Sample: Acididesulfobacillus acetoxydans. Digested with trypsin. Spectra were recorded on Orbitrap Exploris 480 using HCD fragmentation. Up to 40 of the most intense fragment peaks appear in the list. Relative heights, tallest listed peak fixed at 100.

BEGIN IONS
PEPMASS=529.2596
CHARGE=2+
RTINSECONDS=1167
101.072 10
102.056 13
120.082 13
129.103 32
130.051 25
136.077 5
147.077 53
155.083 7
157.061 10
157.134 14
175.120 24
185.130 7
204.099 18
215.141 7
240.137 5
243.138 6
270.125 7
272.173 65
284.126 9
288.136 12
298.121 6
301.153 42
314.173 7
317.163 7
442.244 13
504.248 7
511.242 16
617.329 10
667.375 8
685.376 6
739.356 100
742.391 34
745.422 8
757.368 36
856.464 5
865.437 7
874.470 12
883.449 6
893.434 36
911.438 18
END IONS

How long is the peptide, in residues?
9 amino acid residues.

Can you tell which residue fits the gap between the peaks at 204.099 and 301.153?
Spacing 97.054 -> proline (P), residue mass 97.053.

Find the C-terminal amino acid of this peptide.
The residue is glutamine (Q).

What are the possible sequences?
EWGRLDPGQ - 0.99

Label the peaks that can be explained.
- 101.072: immonium Q
- 102.056: a1
- 130.051: y1-NH3
- 147.077: y1
- 155.083: internal PG
- 204.099: y2
- 284.126: y3-NH3
- 288.136: a2
- 298.121: b2-H2O
- 301.153: y3
- 442.244: internal GRLD
- 511.242: b4-H2O
- 739.356: b6-H2O
- 742.391: y7
- 757.368: b6
- 883.449: a8
- 893.434: b8-H2O
- 911.438: b8

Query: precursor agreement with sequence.
Since the calculated m/z is 529.2567, the error works out to +5.5 ppm.

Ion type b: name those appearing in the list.
b6 and b8.